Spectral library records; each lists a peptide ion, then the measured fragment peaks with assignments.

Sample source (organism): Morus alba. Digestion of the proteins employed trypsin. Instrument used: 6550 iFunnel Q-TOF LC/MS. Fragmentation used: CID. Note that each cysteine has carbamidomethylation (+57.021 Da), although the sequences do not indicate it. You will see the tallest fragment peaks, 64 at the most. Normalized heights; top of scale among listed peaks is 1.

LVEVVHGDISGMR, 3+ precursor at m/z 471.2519
1) 70.06 (0.196)
2) 71.08 (0.065)
3) 72.08 (0.369) imm. V
4) 73.08 (0.055) imm. V 13C
5) 86.10 (0.612) imm. L/I
6) 110.07 (0.112) imm. H
7) 132.10 (0.060)
8) 151.19 (0.056)
9) 173.06 (0.082)
10) 185.16 (0.985) a2
11) 205.10 (0.047)
12) 213.16 (0.468) b2
13) 214.16 (0.095)
14) 216.09 (0.054)
15) 227.11 (0.065)
16) 229.12 (0.093) int. VE
17) 237.13 (0.061) int. VH
18) 243.11 (0.070)
19) 262.15 (0.080)
20) 279.11 (0.054)
21) 337.20 (0.057)
22) 351.20 (0.061)
23) 358.22 (0.093)
24) 386.73 (0.042)
25) 399.22 (0.056)
26) 423.21 (0.057)
27) 430.05 (0.063)
28) 433.55 (0.117)
29) 436.71 (0.352) y8 2+
30) 437.24 (0.070)
31) 437.70 (0.196)
32) 438.79 (0.123)
33) 446.67 (0.065)
34) 448.23 (0.042)
35) 449.28 (0.115)
36) 450.19 (0.098)
37) 450.27 (0.045)
38) 453.49 (0.063)
39) 456.68 (0.047)
40) 465.23 (0.087)
41) 468.28 (0.074)
42) 486.74 (0.131)
43) 489.28 (0.044)
44) 491.22 (0.094)
45) 508.76 (0.076)
46) 530.25 (0.054)
47) 535.78 (0.176) y10 2+
48) 552.35 (0.063)
49) 559.35 (0.050)
50) 591.29 (0.174) y11-H2O 2+
51) 600.29 (1.000) y11 2+
52) 601.29 (0.234)
53) 605.26 (0.088)
54) 632.26 (0.076)
55) 633.27 (0.075)
56) 642.27 (0.061)
57) 649.82 (0.337) y12 2+
58) 651.10 (0.043)
59) 656.89 (0.094)
60) 678.32 (0.053) y6
61) 735.35 (0.094) y7
62) 736.33 (0.074)
63) 772.45 (0.045)
64) 853.40 (0.047)
How sure: fairly high, 95%

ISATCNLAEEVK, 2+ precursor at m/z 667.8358
1) 57.06 (0.332)
2) 72.08 (0.120) imm. V
3) 86.10 (1.000) imm. L/I
4) 131.08 (0.255)
5) 133.04 (0.349) imm. C(cam)
6) 147.11 (0.602) y1
7) 173.13 (0.257) a2
8) 183.11 (0.246) b2-H2O
9) 201.12 (0.309) b2
10) 209.12 (0.150)
11) 246.18 (0.419) y2
12) 254.15 (0.599) b3-H2O
13) 259.14 (0.165)
14) 262.09 (0.114) int. TC
15) 272.16 (0.147) b3
16) 346.22 (0.158)
17) 355.13 (0.150)
18) 366.01 (0.116)
19) 376.12 (0.135)
20) 388.16 (0.206)
21) 402.14 (0.295)
22) 420.16 (0.134)
23) 429.19 (0.204)
24) 445.19 (0.203)
25) 486.25 (0.111) y4-H2O
26) 489.78 (0.187)
27) 504.26 (0.399) y4
28) 523.25 (0.386) y9-H2O 2+
29) 532.25 (0.470) y9 2+
30) 542.24 (0.178)
31) 557.73 (0.190)
32) 563.21 (0.140)
33) 567.78 (0.851) y10 2+
34) 568.27 (0.350)
35) 575.30 (0.243) y5
36) 595.16 (0.168)
37) 598.82 (0.231)
38) 603.31 (0.221)
39) 611.27 (0.233)
40) 611.59 (0.191)
41) 611.80 (0.131)
42) 614.31 (0.216)
43) 635.27 (0.171)
44) 636.32 (0.167)
45) 642.31 (0.215)
46) 643.83 (0.235)
47) 648.27 (0.152)
48) 658.55 (0.180)
49) 658.82 (0.530) precursor-H2O 2+
50) 659.33 (0.574) precursor-NH3 2+
51) 686.39 (0.111)
52) 721.36 (0.175)
53) 743.34 (0.196) b7-NH3
54) 748.33 (0.163)
55) 802.44 (0.512) y7
56) 832.42 (0.123)
57) 891.48 (0.237)
58) 962.45 (0.467) y8
59) 1063.50 (0.276) y9
60) 1064.49 (0.147)
61) 1075.47 (0.120)
62) 1114.43 (0.244)
63) 1134.55 (0.293) y10
64) 1222.57 (0.273)
How sure: high, 99%

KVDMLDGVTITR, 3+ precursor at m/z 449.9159
1) 70.07 (0.118)
2) 72.08 (1.000) imm. V
3) 74.10 (0.124)
4) 84.08 (0.065) imm. K-NH3
5) 86.10 (0.290) imm. L/I
6) 88.04 (0.084)
7) 120.08 (0.070)
8) 129.10 (0.174)
9) 136.07 (0.255)
10) 157.10 (0.072) int. GV
11) 171.11 (0.141)
12) 175.12 (0.071) y1
13) 186.13 (0.103)
14) 187.14 (0.080)
15) 192.10 (0.119)
16) 215.14 (0.295)
17) 223.09 (0.068)
18) 237.12 (0.374)
19) 245.12 (0.084)
20) 245.65 (0.185) y4 2+
21) 248.11 (0.084)
22) 265.12 (0.096)
23) 266.13 (0.095)
24) 276.17 (0.331) y2
25) 279.17 (0.234)
26) 285.20 (0.095)
27) 301.07 (0.128)
28) 306.14 (0.110)
29) 318.69 (0.066)
30) 343.19 (0.112) b3
31) 351.67 (0.099) b6 2+
32) 368.22 (0.083)
33) 389.25 (0.415) y3
34) 398.24 (0.103)
35) 398.71 (0.069)
36) 424.17 (0.076)
37) 432.23 (0.064)
38) 436.96 (0.077)
39) 438.24 (0.076)
40) 440.74 (0.159)
41) 443.91 (0.146) precursor-H2O 3+
42) 444.24 (0.151) precursor-NH3 3+
43) 457.21 (0.081) b4-NH3
44) 472.28 (0.069) y4-H2O
45) 474.24 (0.212) b4
46) 480.24 (0.070)
47) 480.76 (0.064)
48) 490.30 (0.622) y4
49) 511.09 (0.092)
50) 536.64 (0.098)
51) 578.30 (0.124) b11-H2O 2+
52) 587.33 (0.197) b5
53) 593.34 (0.081)
54) 628.38 (0.081) y6-H2O
55) 631.28 (0.074)
56) 633.37 (0.235)
57) 702.34 (0.068) b6
58) 734.42 (0.071)
59) 735.43 (0.098)
60) 759.37 (0.274) b7
61) 830.44 (0.087) a8
62) 841.43 (0.110)
63) 848.40 (0.092)
64) 858.44 (0.204) b8
How sure: high, 99%